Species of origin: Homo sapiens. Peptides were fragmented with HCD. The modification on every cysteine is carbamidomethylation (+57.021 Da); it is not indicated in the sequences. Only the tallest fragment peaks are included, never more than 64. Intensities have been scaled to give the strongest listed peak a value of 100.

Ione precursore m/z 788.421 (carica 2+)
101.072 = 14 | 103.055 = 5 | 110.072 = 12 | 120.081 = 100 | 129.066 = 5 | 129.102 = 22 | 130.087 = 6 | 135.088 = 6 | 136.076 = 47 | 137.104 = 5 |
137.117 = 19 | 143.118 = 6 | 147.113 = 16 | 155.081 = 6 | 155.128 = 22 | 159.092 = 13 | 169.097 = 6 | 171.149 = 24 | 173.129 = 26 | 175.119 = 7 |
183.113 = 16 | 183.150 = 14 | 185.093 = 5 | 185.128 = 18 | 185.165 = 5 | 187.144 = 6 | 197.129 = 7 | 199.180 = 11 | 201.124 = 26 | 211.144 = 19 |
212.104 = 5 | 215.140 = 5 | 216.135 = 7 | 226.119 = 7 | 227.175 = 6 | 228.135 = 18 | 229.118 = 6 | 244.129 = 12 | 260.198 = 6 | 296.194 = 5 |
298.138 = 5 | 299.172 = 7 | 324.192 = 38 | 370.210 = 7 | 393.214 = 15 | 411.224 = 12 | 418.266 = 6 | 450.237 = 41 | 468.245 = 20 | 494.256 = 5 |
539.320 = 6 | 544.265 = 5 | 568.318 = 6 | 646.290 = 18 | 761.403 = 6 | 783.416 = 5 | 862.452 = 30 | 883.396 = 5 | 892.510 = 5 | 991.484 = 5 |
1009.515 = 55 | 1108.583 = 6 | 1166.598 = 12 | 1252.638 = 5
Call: [Gln->pyro-Glu]-QVLSGVFTDVEASLK [99%]
Calculated mass: 1574.8192 Da; Matched intensity: 55%; Cleavages seen: 9 of 14; From protein: Tyrosine-protein phosphatase non-receptor type 23 (PTPN23, Q9H3S7); Taxon: Homo sapiens; Measured neutral mass: 1574.827 Da; Order taken from the database: Q1-L3, D9-E11, A12-S13
Assignments: immonium F (120.081) | y9 (1009.515) | b5-H2O (450.237) | b3 (324.192) | y8 (862.452) | LS internal (201.124) | LS-CO internal (173.129) | y1-H2O (129.102) | b5 (468.245) | y1 (147.113) | a2 (183.113) | b4-H2O (393.214) | immonium Q (101.072) | b4 (411.224) | SGV internal (244.129) | SGV-H2O internal (226.119) | y1-NH3 (130.087) | y10 (1108.583) | VE internal (229.118) | y4 (418.266) | y2 (260.198) | y7 (761.403) | a3 (296.194) | y12 (1252.638)